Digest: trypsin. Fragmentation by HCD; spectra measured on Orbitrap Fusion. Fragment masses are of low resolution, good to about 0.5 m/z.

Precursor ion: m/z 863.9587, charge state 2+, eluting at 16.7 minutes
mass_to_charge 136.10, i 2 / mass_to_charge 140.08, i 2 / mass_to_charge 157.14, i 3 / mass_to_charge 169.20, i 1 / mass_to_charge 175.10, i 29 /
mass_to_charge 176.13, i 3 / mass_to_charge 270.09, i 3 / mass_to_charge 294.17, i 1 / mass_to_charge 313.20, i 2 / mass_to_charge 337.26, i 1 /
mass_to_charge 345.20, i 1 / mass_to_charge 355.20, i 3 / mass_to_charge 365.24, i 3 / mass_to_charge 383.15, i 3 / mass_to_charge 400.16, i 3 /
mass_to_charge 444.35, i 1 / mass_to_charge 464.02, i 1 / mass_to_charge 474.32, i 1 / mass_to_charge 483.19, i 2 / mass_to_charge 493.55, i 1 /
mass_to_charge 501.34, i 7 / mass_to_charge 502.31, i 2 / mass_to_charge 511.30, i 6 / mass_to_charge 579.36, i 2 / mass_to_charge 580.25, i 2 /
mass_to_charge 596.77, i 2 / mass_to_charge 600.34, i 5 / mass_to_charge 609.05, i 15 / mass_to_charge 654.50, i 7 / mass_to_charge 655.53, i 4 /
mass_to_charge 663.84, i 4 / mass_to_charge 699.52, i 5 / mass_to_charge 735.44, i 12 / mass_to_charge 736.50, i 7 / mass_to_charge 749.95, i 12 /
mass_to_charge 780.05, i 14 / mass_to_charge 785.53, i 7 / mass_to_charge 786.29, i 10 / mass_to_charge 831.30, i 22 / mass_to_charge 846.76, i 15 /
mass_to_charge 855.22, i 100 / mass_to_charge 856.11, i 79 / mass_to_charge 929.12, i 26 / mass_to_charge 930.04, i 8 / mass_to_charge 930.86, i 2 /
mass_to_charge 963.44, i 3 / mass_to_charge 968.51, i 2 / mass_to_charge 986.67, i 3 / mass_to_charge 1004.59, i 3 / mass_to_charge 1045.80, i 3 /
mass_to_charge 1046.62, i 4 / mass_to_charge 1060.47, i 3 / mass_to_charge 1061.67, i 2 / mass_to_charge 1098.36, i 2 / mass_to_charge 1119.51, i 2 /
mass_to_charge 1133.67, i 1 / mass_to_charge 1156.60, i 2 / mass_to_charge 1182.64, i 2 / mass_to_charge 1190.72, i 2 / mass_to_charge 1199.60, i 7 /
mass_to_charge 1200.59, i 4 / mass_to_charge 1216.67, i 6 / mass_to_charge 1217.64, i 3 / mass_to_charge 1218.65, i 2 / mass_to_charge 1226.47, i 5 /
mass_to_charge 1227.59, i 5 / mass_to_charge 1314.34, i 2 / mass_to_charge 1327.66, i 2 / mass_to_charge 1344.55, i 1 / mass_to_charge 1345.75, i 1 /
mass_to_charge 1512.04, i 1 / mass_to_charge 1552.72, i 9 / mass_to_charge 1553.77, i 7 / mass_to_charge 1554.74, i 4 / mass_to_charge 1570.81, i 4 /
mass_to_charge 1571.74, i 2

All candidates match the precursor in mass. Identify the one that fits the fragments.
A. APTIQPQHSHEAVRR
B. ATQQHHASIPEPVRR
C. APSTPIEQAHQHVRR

Which one? A, APTIQPQHSHEAVRR. Matched ions (b and y): 14 for A, 5 for B and 5 for C.

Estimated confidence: 99%
Assignments:
157.14 y_1-H2O
175.10 y_1
270.09 b_3
313.20 y_2-H2O
355.20 a_4
365.24 b_4-H2O
383.15 b_4
501.34 y_4
502.31 y_4 M+1
511.30 b_5
609.05 y_10^2
663.84 y_11-H2O^2
780.05 y_13^2
855.22 precursor-H2O^2
1199.60 y_10-NH3
1200.59 y_10-NH3 M+1
1216.67 y_10
1217.64 y_10 M+1
1226.47 b_11
1227.59 b_11 M+1
1327.66 y_11-NH3
1552.72 b_14
1553.77 b_14 M+1